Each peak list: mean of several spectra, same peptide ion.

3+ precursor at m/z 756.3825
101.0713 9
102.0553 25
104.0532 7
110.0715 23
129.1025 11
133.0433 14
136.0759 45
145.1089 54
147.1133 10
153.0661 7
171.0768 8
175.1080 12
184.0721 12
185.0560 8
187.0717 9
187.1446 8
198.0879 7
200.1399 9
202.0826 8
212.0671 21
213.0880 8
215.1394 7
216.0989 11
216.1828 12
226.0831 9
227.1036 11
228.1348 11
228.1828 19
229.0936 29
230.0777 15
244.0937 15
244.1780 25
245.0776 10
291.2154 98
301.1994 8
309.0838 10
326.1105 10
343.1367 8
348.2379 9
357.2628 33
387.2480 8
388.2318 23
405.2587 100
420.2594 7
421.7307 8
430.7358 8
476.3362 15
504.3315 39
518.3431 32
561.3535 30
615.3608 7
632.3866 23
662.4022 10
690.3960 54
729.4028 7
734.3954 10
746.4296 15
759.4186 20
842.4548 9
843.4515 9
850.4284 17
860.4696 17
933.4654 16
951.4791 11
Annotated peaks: immonium E = 102.0553 | immonium C(cam) = 133.0433 | intact tag = 145.1089 | int(GE) = 187.0717 | int(TL-CO) = 187.1446 | int(NI-CO) = 200.1399 | int(DN-CO) = 202.0826 | int(TL) = 215.1394 | a1 = 216.1828 | int(NI) = 228.1348 | int(NN) = 229.0936 | int(DN) = 230.0777 | b1 = 244.1780 | y1 = 291.2154 | int(NNN) = 343.1367 | b2 = 357.2628 | y2-H2O = 387.2480 | y2-NH3 = 388.2318 | y2 = 405.2587 | y6(2+) = 430.7358 | a3 = 476.3362 | b3 = 504.3315 | y3 = 518.3431 | b4 = 561.3535 | y4-NH3 = 615.3608 | y4 = 632.3866 | a5 = 662.4022 | b5 = 690.3960 | y5-NH3 = 729.4028 | y5 = 746.4296 | y6-NH3 = 843.4515 | b6 = 850.4284 | y6 = 860.4696 | b7-H2O = 933.4654 | b7 = 951.4791
Potential peptides:
#1 [iTRAQ4plex]-VLFGEC[Carbamidomethyl]TLDNNNNNINK[iTRAQ4plex] | very high
Modifications: an iTRAQ 4-plex tag on the N-terminus, carbamidomethylation on C6 and an iTRAQ 4-plex tag on K17
Formula: C90[13C]6H155N27[15N]2O32S
Calculated monoisotopic mass: 2266.1256 Da
Share of listed intensity explained: 69%
Bond coverage: 13 of 16

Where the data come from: Species: Plasmodium falciparum. Fragmentation type: HCD.